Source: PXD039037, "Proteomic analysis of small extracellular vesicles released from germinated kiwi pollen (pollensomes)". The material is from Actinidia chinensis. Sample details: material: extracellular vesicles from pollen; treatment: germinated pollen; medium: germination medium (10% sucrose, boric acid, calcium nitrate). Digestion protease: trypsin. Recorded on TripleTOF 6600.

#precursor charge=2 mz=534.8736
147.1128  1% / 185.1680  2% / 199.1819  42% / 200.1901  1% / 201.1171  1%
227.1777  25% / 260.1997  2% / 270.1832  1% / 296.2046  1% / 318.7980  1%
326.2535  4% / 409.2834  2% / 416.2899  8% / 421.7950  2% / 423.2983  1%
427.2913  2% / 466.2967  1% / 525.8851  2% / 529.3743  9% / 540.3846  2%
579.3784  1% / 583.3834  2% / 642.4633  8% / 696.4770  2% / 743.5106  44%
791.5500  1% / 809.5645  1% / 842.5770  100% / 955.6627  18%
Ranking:
1. ILVTLLGVLK: 0.99
Chemical formula: C52H97N11O12; Monoisotopic mass: 1067.7318 Da; Intensity explained: 94%; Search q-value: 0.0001; Residues the ladder does not order: G7-V8
Interpreted peaks: y1 at 147.1128 | a2 at 199.1819 | b2 at 227.1777 | y2 at 260.1997 | internal-LGV at 270.1832 | b3 at 326.2535 | b4-H2O at 409.2834 | y4 at 416.2899 | y8 2+ at 421.7950 | b4 at 427.2913 | y5 at 529.3743 | b5 at 540.3846 | y6 at 642.4633 | y7 at 743.5106 | b8-H2O at 791.5500 | b8 at 809.5645 | y8 at 842.5770 | y9 at 955.6627